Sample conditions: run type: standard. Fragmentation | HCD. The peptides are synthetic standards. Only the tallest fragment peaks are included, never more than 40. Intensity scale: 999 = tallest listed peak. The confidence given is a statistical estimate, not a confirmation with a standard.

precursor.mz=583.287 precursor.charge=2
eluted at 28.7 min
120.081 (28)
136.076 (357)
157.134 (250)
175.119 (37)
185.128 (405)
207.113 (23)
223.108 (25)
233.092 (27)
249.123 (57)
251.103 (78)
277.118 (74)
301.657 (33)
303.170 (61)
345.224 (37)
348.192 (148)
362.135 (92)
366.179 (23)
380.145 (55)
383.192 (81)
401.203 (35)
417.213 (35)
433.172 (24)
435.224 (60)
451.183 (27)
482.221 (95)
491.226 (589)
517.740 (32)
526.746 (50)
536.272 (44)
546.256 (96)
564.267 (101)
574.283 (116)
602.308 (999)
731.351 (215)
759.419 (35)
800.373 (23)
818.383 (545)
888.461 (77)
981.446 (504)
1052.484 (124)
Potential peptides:
* LAYSEPC[Carbamidomethyl]GLR [0.99]
Modifications: carbamidomethylation on C7
Chemical formula: C50H80N14O16S
Calculated monoisotopic mass: 1164.5597 Da
Bonds covered: 7 of 9
Stretches of unproven order: P6-C7, G8-L9
Assignments:
120.081 (28) <none>
136.076 (357) <imm Y>
157.134 (250) <a2>
175.119 (37) <y1>
185.128 (405) <b2>
207.113 (23) <none>
223.108 (25) <int. YS-CO>
233.092 (27) <int. YS-H2O>
249.123 (57) <none>
251.103 (78) <int. YS>
277.118 (74) <none>
301.657 (33) <y5²⁺>
303.170 (61) <none>
345.224 (37) <y3>
348.192 (148) <b3>
362.135 (92) <int. YSE-H2O>
366.179 (23) <y6²⁺>
380.145 (55) <int. YSE>
383.192 (81) <none>
401.203 (35) <none>
417.213 (35) <b4-H2O>
433.172 (24) <none>
435.224 (60) <b4>
451.183 (27) <int. AYSE>
482.221 (95) <y8-H2O²⁺>
491.226 (589) <y8²⁺>
517.740 (32) <y9-H2O²⁺>
526.746 (50) <y9²⁺>
536.272 (44) <a5>
546.256 (96) <b5-H2O>
564.267 (101) <b5>
574.283 (116) <precursor-H2O²⁺>
602.308 (999) <y5>
731.351 (215) <y6>
759.419 (35) <none>
800.373 (23) <y7-H2O>
818.383 (545) <y7>
888.461 (77) <none>
981.446 (504) <y8>
1052.484 (124) <y9>